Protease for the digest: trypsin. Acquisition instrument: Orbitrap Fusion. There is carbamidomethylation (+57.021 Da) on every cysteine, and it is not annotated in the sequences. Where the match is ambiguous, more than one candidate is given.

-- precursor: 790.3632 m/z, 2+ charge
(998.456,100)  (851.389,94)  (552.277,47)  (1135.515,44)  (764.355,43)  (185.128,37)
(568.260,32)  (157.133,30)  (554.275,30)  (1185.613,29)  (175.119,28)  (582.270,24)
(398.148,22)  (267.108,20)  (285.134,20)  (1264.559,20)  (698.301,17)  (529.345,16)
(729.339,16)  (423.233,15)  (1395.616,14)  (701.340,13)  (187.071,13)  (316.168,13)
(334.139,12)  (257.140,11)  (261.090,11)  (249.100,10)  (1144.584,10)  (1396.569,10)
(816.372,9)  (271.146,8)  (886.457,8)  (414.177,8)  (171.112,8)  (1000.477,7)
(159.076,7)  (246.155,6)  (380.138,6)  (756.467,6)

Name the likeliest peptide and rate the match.
AIMEHFSPDEFTR
Match probability: 99%
Other contenders: none

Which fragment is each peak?
a(2)	157.13
y(1)	175.12
b(2)	185.13
internal EH-H2O	249.10
internal HF-CO	257.14
internal ME	261.09
internal EH	267.11
internal HF	285.13
b(3)	316.17
internal MEH-H2O	380.14
internal MEH	398.15
internal EHF	414.18
y(3)	423.23
y(4)	552.28
a(5)	554.28
y(9) 2+	568.26
b(5)	582.27
y(11) 2+	698.30
a(6)	701.34
b(6)	729.34
y(6)	764.36
b(7)	816.37
y(7)	851.39
y(8)	998.46
y(9)	1135.52
y(10)	1264.56

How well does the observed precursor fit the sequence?
The deviation from the calculated m/z of 790.3641 is -1.2 ppm.

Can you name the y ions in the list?
y1, y3, y4, y6, y7, y8, y9, y10 and y11.

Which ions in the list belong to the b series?
b2, b3, b5, b6 and b7.